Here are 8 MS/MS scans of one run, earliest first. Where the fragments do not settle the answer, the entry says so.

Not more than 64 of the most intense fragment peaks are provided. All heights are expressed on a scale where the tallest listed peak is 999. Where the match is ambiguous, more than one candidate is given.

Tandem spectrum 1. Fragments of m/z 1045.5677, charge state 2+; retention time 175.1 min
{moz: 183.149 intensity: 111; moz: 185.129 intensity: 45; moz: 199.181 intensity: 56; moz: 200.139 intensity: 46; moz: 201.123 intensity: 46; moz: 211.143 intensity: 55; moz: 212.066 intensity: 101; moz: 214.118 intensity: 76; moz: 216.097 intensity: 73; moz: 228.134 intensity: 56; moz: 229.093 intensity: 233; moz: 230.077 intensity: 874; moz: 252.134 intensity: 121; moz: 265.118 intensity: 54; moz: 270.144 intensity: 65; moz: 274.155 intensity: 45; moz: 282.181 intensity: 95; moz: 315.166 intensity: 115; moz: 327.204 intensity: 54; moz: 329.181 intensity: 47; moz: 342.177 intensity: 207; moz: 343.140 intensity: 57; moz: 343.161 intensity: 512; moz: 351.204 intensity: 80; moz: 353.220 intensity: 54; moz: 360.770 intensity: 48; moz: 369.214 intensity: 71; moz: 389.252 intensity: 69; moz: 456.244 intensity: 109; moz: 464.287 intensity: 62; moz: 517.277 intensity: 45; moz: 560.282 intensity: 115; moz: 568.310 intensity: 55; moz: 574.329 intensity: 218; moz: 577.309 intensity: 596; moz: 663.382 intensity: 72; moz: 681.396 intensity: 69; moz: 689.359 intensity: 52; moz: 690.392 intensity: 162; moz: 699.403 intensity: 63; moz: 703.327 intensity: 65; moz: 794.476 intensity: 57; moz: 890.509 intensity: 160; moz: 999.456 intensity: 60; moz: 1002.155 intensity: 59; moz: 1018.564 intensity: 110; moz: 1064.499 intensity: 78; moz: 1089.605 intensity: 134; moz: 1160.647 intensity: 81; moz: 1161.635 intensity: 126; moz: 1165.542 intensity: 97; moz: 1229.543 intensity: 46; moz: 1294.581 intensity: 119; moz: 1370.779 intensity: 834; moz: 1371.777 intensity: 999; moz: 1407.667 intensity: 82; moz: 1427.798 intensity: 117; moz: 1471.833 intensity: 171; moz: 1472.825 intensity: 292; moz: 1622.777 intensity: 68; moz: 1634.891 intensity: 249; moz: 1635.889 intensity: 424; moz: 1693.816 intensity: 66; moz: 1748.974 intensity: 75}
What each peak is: y5 (577.309), y6 +L (690.392), y8 +SI (890.509), y9 +Q (1018.564), y10 +A (1089.605), y11 +A (1160.647), y13 +PL (1370.779), y14 +T (1471.833), y15 +Y (1634.891), b2 +NN[Deamidated] (230.077), b3 +I (343.161), b4 +I (456.244), y5-17 (560.282), b2-18 (212.066), b6-17 (703.327), a3 (315.166), internal-PL-28 (183.149), internal-LA (185.129), internal-SI (201.123), internal-PL (211.143), internal-QS (216.097), internal-YT (265.118), internal-PLA (282.181), internal-QSI (329.181), internal-PLAA (353.220), internal-PLAAQS (568.310), y13 iso1 (1371.777), y14 iso1 (1472.825), y15 iso1 (1635.889)
Peptide call: NN[Deamidated]IIYTPLAAQSILPGFTR
Est. probability: 60%
Not ruled out: N[Deamidated]NIIYTPLAAQSILPGFTR (35%)
Too few site-determining ions to place the modification firmly.

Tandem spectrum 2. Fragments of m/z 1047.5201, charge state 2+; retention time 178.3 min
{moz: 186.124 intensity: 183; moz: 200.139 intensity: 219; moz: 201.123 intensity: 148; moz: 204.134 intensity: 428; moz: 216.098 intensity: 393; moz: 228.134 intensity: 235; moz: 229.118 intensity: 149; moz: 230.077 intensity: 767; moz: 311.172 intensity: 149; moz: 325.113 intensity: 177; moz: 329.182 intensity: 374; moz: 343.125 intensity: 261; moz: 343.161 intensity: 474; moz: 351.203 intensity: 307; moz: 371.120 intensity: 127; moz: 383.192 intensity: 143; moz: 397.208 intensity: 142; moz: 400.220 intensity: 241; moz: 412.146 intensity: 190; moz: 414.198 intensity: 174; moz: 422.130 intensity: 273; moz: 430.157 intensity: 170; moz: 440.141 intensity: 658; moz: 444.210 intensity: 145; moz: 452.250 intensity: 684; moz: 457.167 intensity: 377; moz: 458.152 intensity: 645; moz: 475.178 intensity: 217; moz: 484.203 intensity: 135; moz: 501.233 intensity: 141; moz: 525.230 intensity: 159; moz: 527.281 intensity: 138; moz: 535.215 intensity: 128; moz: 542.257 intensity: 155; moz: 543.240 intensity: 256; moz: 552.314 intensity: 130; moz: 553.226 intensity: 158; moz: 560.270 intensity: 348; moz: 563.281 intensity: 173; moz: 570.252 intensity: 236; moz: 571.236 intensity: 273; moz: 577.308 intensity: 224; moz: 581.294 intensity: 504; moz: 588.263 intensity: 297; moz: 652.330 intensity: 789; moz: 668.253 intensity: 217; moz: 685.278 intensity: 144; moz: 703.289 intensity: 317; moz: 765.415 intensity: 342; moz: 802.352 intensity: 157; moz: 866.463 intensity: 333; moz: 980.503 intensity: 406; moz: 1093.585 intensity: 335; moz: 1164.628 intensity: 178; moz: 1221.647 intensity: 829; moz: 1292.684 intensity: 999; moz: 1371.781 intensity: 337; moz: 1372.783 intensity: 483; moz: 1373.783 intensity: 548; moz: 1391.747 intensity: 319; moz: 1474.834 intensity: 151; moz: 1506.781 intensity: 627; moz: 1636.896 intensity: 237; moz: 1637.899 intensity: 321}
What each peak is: y2 +GK (204.134), y3 +F (351.203), y4 +T (452.250), y5 +E (581.294), y6 +A (652.330), y7 +L (765.415), y8 +T (866.463), y9 +N (980.503), y10 +I (1093.585), y11 +A (1164.628), y12 +G (1221.647), y13 +A (1292.684), y14 +V (1391.747), y15 +D (1506.781), b5 (475.178), b6 +I (588.263), b7 +D (703.289), b8 +V (802.352), y2-18 (186.124), y5-18 (563.281), b4-18 (343.125), b5-18 (457.167), b5-17 (458.152), b6-18 (570.252), b6-17 (571.236), b7-18 (685.278), a6 (560.270), internal-NI-28 (200.139), internal-ID-28 (201.123), internal-TN (216.098), internal-NI (228.134), internal-ID (229.118), internal-TNI-18 (311.172), internal-TNI (329.182), internal-NID (343.161), internal-AINT (400.220), internal-TNID (444.210)
Peptide call: SN[Deamidated]GTNIDVAGAINTLAETFGK
Est. probability: 95%

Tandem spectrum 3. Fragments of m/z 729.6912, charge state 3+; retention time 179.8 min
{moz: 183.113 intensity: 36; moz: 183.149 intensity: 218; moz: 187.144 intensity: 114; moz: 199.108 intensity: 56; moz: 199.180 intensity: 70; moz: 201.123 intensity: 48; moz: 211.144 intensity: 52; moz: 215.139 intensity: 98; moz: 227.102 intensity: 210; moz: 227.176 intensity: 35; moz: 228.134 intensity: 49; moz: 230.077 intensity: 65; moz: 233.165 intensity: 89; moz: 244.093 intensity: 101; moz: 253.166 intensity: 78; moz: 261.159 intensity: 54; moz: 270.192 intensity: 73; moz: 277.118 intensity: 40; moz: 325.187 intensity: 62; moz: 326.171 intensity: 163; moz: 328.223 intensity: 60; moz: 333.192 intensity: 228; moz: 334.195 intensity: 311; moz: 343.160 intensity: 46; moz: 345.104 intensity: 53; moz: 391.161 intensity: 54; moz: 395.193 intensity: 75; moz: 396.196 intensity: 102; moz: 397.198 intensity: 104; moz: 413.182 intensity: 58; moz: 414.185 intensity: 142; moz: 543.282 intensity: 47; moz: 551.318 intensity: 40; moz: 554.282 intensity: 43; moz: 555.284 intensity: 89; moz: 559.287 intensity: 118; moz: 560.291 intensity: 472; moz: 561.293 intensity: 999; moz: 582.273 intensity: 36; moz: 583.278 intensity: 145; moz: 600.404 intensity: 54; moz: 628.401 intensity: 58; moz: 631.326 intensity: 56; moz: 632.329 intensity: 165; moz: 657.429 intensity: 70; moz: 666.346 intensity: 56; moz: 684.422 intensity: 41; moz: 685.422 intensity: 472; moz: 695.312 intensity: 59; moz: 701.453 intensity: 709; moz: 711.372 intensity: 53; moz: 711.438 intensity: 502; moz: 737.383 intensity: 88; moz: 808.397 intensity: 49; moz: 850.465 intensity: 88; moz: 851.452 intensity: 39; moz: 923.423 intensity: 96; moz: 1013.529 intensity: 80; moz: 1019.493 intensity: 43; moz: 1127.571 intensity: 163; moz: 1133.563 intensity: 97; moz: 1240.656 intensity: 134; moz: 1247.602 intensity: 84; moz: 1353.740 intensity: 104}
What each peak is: y4 (551.318), y5 +D (666.346), y6 +A (737.383), y7 +L (850.465), y8 +Y (1013.529), y9 +N (1127.571), y10 +I (1240.656), y11 +I (1353.740), b3 +GGD (230.077), b4 +D (345.104), y9-18(2+) (555.284)
Peptide call: GGDDFDQVIINYLADEFKK
Est. probability: 90%

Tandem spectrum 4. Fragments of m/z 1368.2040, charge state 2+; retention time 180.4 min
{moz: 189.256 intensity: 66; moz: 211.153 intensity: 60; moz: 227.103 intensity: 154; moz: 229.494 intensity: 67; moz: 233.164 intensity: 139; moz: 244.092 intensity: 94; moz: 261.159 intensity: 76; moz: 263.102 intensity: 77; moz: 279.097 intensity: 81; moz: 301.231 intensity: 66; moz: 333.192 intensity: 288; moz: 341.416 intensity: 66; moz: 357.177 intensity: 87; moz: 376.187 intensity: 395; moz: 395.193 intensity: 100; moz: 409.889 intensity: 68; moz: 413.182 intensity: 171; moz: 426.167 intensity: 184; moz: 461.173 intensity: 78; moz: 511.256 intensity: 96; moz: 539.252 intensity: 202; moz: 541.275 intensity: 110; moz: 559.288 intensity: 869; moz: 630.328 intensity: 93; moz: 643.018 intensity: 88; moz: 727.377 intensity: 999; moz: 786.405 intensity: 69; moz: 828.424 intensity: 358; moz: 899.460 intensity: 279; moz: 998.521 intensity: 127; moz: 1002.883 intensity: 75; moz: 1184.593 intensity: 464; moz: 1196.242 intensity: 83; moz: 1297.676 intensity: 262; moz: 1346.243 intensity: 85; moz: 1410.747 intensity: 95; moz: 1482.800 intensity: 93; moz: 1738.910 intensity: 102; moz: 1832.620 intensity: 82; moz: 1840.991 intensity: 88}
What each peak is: y2 +WK (333.192), y4 +PE (559.288), y5 +A (630.328), y6 +P (727.377), y7 +T (828.424), y8 +A (899.460), y9 +V (998.521), y11 +GE (1184.593), y12 +I (1297.676), y13 +L (1410.747), y17 (1738.910), b2 +LF (261.159), b3 +D (376.187), b4 +Y (539.252), y4-18 (541.275), a2 (233.164), a4 (511.256), internal-PE (227.103), internal-NE (244.092), internal-FD (263.102), internal-DY (279.097), internal-INE (357.177), internal-PAPE (395.193), internal-PEW (413.182), internal-FDY (426.167)
Peptide call: LFDYINETGSLALIGEVATPAPEWK via the M+1 peak
Est. probability: 98%

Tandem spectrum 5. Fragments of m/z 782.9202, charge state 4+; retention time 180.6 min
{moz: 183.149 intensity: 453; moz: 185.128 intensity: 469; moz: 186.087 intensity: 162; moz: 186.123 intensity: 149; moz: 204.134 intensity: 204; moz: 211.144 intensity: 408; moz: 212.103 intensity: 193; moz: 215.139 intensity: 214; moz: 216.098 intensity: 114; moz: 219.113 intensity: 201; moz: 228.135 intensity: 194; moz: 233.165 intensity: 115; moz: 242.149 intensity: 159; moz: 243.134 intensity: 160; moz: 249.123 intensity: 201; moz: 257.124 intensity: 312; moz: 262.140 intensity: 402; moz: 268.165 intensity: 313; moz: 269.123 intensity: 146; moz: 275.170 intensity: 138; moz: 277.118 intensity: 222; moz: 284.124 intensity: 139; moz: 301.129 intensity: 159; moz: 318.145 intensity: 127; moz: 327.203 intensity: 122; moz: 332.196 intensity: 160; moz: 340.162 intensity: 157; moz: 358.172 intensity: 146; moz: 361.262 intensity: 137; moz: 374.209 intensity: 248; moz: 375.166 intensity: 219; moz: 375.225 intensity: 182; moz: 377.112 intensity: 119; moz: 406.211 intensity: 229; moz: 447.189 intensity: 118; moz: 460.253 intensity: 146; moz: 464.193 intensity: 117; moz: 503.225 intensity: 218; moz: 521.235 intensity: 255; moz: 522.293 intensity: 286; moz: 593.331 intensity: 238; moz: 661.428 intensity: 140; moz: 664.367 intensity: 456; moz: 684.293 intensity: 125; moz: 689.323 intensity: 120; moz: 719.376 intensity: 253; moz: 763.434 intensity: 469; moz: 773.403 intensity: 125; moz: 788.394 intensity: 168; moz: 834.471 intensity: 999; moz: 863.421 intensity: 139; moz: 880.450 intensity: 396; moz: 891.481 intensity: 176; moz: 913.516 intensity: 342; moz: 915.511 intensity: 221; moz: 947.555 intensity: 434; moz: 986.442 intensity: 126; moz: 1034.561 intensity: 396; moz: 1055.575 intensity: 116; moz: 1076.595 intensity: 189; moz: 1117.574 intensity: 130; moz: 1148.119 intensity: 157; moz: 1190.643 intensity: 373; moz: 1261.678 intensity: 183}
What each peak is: y2 +GK (204.134), y3 +A (275.170), y4 +M (406.211), y9 (913.516), y11 +GM[Oxidation] (1117.574), b2 +LA (185.128), b3 +F (332.196), y2-18 (186.123)
Peptide call: LAFEPLYWNVLLDGKHLGM[Oxidation]PPTLVMAGK via the M+2 peak
Est. probability: 85%

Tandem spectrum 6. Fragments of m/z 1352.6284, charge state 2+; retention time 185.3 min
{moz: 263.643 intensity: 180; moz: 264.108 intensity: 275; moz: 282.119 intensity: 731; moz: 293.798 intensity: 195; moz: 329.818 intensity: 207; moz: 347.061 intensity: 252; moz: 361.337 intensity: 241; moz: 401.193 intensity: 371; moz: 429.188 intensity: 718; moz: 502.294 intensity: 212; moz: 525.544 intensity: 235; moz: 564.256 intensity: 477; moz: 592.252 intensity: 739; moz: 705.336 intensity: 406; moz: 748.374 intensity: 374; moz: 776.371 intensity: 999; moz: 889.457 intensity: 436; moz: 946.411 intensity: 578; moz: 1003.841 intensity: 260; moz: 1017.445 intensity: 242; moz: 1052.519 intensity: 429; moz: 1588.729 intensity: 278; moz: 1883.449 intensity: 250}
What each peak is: b3 +GSH (282.119), b4 +F (429.188), b5 +Y (592.252), b6 +L (705.336), b7 +A (776.371), b8 +L (889.457), b9 +Y (1052.519), y9-64 (946.411), y10-64 (1017.445), b3-18 (264.108), a4 (401.193), a5 (564.256), a7 (748.374)
Peptide call: GSHFYLALYWAEALASQDADAEM[Oxidation]K via the M+1 peak
Est. probability: 75%
Not ruled out: GSHFYLALYW[Oxidation]AEALASQDADAEMK via the M+1 peak (10%)
Too few site-determining ions to place the modification firmly.

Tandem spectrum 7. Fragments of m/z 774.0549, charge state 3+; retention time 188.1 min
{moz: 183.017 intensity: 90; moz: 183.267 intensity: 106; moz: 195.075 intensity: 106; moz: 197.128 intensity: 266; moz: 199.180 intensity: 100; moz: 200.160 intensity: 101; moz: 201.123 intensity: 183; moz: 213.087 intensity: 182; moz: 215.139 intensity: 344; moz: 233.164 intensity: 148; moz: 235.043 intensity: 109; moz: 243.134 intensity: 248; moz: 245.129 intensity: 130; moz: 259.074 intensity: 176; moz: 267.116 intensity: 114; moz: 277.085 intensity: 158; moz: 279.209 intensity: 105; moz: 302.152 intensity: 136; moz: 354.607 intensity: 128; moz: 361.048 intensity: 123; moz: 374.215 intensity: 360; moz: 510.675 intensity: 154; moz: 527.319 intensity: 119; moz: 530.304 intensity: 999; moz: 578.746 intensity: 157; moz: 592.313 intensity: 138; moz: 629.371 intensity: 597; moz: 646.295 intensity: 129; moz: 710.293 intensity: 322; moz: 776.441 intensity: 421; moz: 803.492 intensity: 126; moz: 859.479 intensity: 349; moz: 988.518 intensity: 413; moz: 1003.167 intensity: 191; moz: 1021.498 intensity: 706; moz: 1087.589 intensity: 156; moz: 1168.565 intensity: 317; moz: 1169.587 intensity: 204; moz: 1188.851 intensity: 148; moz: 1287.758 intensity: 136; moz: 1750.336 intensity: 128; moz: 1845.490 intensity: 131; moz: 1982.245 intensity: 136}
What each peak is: y4 (374.215), y6 +GV (530.304), y7 +V (629.371), y8 +F (776.441), b2 +VP (197.128), b10 (1021.498), b11 +F (1168.565), y9-64 (859.479), y10-64 (988.518), y11-64 (1087.589), internal-PFFSI (592.313)
Peptide call: VPFFSISGADFVEM[Oxidation]FVGVGAAR via the M+1 peak
Est. probability: 90%

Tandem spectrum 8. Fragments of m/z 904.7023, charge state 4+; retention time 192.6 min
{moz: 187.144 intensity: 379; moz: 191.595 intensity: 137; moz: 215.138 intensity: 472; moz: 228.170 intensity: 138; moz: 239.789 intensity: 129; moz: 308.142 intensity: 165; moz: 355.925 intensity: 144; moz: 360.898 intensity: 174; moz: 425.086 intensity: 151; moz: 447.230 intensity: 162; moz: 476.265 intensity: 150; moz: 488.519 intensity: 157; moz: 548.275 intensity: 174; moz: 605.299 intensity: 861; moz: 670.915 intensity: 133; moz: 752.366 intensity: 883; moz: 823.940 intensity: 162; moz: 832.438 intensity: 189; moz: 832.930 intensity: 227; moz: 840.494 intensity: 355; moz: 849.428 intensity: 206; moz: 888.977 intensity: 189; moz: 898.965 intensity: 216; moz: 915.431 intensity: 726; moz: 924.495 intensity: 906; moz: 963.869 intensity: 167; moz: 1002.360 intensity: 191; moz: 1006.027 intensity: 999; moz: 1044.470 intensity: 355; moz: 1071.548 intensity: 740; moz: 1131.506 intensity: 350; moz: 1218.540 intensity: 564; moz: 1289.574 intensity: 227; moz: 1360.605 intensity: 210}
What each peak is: y4 (447.230), y5 +T (548.275), y6 +G (605.299), y7 +F (752.366), y8 +Y (915.431), y9 +E (1044.470), y10 +S (1131.506), y11 +S (1218.540), y12 +A (1289.574), y13 +A (1360.605), b2 +TI (215.138), b15(2+) (832.438), b16(2+) +L (888.977), b17(2+) +A (924.495), b18(2+) +Y (1006.027), b19(2+) +M (1071.548), a2 (187.144), internal-VK (228.170)
Peptide call: TIVKSEGSYSDLNRILAYMIAASSEYFGTNTGR via the M+1 peak
Est. probability: 99%

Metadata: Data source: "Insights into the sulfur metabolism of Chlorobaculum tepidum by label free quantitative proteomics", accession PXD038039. Organism of origin: Chlorobaculum tepidum TLS. Experimental condition: material: whole cell lysate; time: 40 hours post incubation. Protein digestion was performed with trypsin. The fragmentation method was HCD.